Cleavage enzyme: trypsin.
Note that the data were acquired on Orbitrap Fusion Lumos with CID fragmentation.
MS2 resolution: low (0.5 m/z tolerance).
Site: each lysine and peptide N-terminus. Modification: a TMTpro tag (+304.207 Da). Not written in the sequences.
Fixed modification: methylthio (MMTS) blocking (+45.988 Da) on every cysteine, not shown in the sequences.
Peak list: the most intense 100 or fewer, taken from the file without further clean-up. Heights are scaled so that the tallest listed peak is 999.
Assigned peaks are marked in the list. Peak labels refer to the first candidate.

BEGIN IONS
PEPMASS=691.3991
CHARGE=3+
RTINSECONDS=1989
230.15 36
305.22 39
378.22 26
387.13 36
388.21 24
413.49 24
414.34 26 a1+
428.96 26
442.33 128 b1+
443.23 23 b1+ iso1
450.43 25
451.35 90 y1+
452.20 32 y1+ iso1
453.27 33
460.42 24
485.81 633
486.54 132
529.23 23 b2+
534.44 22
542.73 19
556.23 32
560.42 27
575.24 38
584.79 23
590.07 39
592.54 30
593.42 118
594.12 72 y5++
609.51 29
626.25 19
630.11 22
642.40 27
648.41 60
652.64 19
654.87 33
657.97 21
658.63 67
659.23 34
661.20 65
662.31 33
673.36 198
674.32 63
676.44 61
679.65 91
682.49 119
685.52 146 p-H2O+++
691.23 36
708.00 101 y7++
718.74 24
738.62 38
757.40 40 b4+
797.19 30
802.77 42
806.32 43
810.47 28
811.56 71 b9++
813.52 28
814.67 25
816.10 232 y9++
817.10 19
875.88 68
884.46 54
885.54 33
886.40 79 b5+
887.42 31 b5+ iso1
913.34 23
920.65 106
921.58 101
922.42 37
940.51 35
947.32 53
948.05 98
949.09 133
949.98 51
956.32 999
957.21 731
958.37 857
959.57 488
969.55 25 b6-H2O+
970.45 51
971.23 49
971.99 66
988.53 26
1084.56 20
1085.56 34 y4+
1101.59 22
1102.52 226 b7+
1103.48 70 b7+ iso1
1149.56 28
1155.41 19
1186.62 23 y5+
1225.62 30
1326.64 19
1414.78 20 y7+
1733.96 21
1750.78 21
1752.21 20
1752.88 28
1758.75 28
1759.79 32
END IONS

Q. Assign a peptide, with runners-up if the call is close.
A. HSEVETDSKK - very high, 99%

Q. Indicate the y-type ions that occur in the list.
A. y1, y4, y5, y7 and y9.

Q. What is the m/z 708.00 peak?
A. The signal at m/z 708.00 corresponds to y7++, namely the last 7 residues (VETDSKK), charge 2+.

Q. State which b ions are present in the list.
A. b1, b2, b4, b5, b7 and b9.

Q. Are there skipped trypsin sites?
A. The sequence shows 1: after K9.